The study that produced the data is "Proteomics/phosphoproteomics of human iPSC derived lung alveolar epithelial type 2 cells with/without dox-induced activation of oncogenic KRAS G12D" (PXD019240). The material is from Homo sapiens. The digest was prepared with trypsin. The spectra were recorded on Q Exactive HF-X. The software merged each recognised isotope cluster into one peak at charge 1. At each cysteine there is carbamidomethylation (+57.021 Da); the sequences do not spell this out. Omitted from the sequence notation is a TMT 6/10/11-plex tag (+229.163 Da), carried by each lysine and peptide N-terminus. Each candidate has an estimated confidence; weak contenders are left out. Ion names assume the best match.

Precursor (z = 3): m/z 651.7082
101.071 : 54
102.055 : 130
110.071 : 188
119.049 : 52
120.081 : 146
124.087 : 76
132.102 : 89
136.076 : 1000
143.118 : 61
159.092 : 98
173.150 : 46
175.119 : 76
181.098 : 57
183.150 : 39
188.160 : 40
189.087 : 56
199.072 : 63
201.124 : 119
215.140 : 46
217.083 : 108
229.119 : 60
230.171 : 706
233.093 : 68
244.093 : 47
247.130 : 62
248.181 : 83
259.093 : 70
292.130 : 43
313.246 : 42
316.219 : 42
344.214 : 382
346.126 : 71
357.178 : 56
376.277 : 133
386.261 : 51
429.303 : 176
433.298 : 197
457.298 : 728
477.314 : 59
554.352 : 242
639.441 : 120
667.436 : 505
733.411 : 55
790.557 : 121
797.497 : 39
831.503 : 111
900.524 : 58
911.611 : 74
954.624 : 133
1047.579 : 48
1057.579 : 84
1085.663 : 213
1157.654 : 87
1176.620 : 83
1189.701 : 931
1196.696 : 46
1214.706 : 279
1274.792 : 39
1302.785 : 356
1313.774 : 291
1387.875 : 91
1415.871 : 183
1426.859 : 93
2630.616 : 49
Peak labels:
| m/z | ion |
|---|---|
| 132.10 | y_1 +I |
| 247.13 | y_2 +D |
| 344.21 | b_1 +N |
| 457.30 | b_2 +I |
| 554.35 | b_3 +P |
| 911.61 | b_4 +K |
| 1189.70 | b_6 +YD |
| 1302.79 | b_7 +L |
| 1415.87 | b_8 +L |
| 229.12 | y_2-H2O |
| 357.18 | y_3-H2O |
| 316.22 | a_1 |
| 429.30 | a_2 |
| 1274.79 | a_7 |
| 1387.88 | a_8 |
| 244.09 | internal QD |
| 292.13 | internal YQ |
| 733.41 | internal PKYD |
| 101.07 | Q immonium |
| 136.08 | Y immonium |
| 230.17 | tag ion |
Rank 1: NIPKYDLLYQDI
Confidence in the match: high
Modifications: only the fixed ones; Elemental formula: C86[13C]8H147N17[15N]2O25; Theoretical neutral mass: 1952.1025 Da; Precursor mass error: +0.2 ppm; Protein match: Thioredoxin-like protein 4B (TXNL4B, Q9NX01); Location: 138-149; Protein's organism: Homo sapiens; Precursor neutral mass: 1952.103 Da; Residues whose order the peaks leave open: Y5-D6, Y9-Q10